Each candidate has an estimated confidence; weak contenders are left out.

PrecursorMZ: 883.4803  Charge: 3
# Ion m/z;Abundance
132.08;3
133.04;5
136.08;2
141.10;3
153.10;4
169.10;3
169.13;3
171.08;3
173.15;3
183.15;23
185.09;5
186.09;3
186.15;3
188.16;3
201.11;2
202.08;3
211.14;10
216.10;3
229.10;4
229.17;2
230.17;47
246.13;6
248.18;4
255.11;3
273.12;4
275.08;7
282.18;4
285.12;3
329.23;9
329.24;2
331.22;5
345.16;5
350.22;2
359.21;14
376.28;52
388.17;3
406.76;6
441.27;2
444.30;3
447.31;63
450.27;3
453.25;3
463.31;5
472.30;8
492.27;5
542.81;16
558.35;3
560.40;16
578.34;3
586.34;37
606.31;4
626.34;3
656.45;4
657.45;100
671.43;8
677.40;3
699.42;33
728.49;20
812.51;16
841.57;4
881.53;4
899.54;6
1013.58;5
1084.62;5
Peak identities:
mz,ion
376.28,y1
447.31,y2
560.40,y3
657.45,y4
329.23,y4²⁺
728.49,y5
841.57,y6
359.21,b1
472.30,b2
586.34,b3
699.42,b4
812.51,b5
899.54,b6
1013.58,b7
1084.62,b8
881.53,b6-H2O
331.22,a1
444.30,a2
558.35,a3
671.43,a4
141.10,int(AP-CO)
169.10,int(AP)
183.15,int(PL-CO)
186.09,int(NA)
202.08,int(SN)
211.14,int(PL)
216.10,int(TN)
255.11,int(SNA-H2O)
273.12,int(SNA)
275.08,int(NC(cam))
282.18,int(LAP)
345.16,int(C(cam)LA)
388.17,int(NC(cam)L)
133.04,imm(C(cam))
230.17,whole tag
Peptide candidates: {"(tmt)-EINILSNASC(cam)TTNC(cam)LAPLAK(tmt)": 0.99}
Monoisotopic mass: 2647.4079 Da; Backbone bonds with an ion: 14 of 19; Protein: Glyceraldehyde 3-phosphate dehydrogenase (EMIHUDRAFT_437834, R1DPS6); Species: Emiliania huxleyi; Neutral mass: 2647.419 Da; Residues whose order the peaks leave open: S9-C14

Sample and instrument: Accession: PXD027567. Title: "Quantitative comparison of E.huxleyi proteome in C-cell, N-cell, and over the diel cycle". Source species: Emiliania huxleyi. Digestion was done with trypsin. How were the spectra acquired? On Q Exactive HF, using HCD.